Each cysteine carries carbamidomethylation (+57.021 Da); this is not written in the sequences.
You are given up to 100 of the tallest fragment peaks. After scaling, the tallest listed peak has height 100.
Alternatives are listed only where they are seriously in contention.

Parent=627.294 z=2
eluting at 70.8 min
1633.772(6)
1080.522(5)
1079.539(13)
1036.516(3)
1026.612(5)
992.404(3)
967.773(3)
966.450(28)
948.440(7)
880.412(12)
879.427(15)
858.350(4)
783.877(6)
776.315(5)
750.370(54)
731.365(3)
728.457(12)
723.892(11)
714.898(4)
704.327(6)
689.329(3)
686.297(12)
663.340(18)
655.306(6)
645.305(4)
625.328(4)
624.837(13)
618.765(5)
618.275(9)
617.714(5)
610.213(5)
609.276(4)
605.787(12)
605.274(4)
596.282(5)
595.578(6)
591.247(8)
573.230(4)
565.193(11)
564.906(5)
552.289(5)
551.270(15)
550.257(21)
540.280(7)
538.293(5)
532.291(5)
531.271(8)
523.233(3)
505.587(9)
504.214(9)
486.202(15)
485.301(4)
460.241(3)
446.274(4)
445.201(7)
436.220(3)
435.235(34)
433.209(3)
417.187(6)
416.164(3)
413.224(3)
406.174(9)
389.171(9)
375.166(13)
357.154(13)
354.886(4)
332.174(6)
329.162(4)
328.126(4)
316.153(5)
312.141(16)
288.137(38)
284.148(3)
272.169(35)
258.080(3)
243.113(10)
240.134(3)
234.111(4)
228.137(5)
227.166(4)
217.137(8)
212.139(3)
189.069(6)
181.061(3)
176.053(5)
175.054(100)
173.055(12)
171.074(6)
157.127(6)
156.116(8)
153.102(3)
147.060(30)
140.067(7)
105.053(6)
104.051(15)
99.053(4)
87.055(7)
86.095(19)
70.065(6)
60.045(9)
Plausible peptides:
  [Carbamyl]-MLSESIDYPR, probability 0.85
  another sequence or form, probability 0.15
Backbone bonds with an ion: 8 of 9
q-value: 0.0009
From protein: DUF4013 domain-containing protein (HFX_2876, I3R8I6)
Protein's organism: Haloferax mediterranei
Measured neutral mass: 1252.573 Da
Stretches of unproven order: P9-R10
Annotation: y2 = 272.169, y3 = 435.235, y4 = 550.257, y5 = 663.340, y5++ = 332.174, y6 = 750.370, y7 = 879.427, y8 = 966.450, y9 = 1079.539, y9++ = 540.280, b1 = 175.054, b2 = 288.137, b3 = 375.166, b4 = 504.214, b5 = 591.247, b6 = 704.327, y8-H2O = 948.440, y9-H2O++ = 531.271, b3-H2O = 357.154, b4-H2O = 486.202, b5-H2O = 573.230, a1 = 147.060, imm. S = 60.045, imm. P = 70.065, imm. L/I = 86.095, imm. M = 104.051

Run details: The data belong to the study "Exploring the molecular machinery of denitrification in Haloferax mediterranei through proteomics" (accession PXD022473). Organism: Haloferax mediterranei ATCC 33500. Experimental condition: strain: R-4 (ATCC 33500); material: membrane fraction (detergent micelles); genotype: wild type; treatment: anaerobic with 50 mM nitrate (denitrifying); time: 6 days anaerobic incubation; medium: 20% salt water with 0.5% yeast extract; extract: Triton X-100 solubilised membrane proteins; method: reversed-phase peptide LC, positive ESI QTOF, Auto MS/MS. The digesting enzyme was trypsin. The data were collected using CID fragmentation.